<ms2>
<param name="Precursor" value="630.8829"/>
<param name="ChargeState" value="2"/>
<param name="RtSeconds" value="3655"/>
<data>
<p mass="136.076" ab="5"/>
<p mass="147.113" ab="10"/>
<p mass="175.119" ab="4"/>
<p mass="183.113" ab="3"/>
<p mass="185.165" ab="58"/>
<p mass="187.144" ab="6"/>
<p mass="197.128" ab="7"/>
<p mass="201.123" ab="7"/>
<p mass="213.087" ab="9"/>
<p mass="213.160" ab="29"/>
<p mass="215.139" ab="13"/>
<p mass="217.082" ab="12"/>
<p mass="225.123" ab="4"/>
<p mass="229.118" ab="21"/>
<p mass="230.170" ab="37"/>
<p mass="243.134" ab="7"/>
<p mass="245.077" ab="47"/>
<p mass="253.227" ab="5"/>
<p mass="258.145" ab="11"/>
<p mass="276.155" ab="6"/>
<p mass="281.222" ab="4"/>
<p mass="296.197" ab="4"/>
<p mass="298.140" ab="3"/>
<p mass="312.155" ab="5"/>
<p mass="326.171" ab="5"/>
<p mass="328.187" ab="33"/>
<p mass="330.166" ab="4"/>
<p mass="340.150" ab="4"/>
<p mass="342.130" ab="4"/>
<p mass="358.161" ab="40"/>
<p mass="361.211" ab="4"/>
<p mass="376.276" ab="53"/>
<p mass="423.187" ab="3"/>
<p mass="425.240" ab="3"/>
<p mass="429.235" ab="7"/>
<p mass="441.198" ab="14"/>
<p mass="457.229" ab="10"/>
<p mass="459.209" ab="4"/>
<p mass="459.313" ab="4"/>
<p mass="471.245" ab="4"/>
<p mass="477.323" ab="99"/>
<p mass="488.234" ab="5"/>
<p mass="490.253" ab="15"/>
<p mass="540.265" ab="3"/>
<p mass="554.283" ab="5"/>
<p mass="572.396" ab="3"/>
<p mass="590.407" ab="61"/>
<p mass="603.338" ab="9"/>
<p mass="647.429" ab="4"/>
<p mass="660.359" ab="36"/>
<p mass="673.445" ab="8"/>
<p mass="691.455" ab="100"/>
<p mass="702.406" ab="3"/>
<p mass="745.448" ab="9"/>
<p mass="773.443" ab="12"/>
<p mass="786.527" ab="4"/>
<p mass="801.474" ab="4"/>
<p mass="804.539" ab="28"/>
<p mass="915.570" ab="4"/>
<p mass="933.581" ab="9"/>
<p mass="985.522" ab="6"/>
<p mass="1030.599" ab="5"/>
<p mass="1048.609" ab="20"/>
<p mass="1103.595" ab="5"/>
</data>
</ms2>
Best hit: VLDELTLTK(+229.16) (high, 99%)
Modified residues: a TMT 6/10/11-plex tag on K9; Molecular formula: C54[13C]4H102N11[15N]O18; Error: -2.1 ppm; Share of listed intensity explained: 77%; Bonds covered: 7 of 8; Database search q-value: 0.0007; Stretches of unproven order: V1-L2
Fragment assignments:
376.28  y1
477.32  y2
590.41  y3
691.46  y4
804.54  y5
933.58  y6
1048.61  y7
213.16  b2
328.19  b3
457.23  b4
459.31  y2-H2O
572.40  y3-H2O
673.45  y4-H2O
786.53  y5-H2O
915.57  y6-H2O
1030.60  y7-H2O
185.17  a2
429.24  a4
187.14  int. LT-CO
197.13  int. LT-H2O
201.12  int. LD-CO
215.14  int. LT
217.08  int. DE-CO
225.12  int. EL-H2O
229.12  int. LD
243.13  int. EL
245.08  int. DE
340.15  int. LDE-H2O
358.16  int. LDE
459.21  int. DELT
471.25  int. LDEL
230.17  tag ion

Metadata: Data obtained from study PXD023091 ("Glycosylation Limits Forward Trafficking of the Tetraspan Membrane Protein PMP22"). Organism of origin: Homo sapiens. Digestion was done with trypsin. Fragmented using HCD.